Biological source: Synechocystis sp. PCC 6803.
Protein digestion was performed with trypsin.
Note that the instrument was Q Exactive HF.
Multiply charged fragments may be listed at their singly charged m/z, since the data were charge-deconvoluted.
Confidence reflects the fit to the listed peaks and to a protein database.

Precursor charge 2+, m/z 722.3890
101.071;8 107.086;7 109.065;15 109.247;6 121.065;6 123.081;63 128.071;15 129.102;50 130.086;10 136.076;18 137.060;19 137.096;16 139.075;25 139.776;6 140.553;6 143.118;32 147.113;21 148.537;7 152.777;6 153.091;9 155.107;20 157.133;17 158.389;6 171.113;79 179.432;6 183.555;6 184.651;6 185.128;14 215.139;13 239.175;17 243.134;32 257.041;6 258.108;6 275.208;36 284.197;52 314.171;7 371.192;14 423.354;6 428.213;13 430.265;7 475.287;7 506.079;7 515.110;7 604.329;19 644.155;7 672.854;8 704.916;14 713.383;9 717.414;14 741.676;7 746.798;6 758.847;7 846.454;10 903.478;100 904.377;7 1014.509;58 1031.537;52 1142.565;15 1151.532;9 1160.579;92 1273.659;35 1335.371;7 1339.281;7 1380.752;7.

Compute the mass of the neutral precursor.
The calculation (m/z − 1.00728) × 2 returns 1442.763 Da.

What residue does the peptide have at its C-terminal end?
K, that is, lysine.

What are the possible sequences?
VAIEQGELEAEKK
How sure: almost certain, 99%
Next best: none

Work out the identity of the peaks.
imm(Q) at 101.071 | y1-H2O+ at 129.102 | y1-NH3+ at 130.086 | a2+ at 143.118 | y1+ at 147.113 | int AI-CO at 157.133 | b2+ at 171.113 | int AI at 185.128 | int IE-CO at 215.139 | int IE at 243.134 | int EQ at 258.108 | y2+ at 275.208 | b3+ at 284.197 | int AIE at 314.171 | int IEQ at 371.192 | int IEQG at 428.213 | y4+ at 475.287 | y5+ at 604.329 | y12++ at 672.854 | p-H2O++ at 713.383 | y6+ at 717.414 | y7+ at 846.454 | y8+ at 903.478 | y9-NH3+ at 1014.509 | y9+ at 1031.537 | y10-H2O+ at 1142.565 | y10+ at 1160.579 | y11+ at 1273.659

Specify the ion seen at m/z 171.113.
The peak at m/z 171.113 is the ion b2+, which here means the first 2 residues (VA), charge 1+.

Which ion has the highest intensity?
The ion observed at m/z 903.478 is y8+. It represents the last 8 residues (GELEAEKK), charge 1+.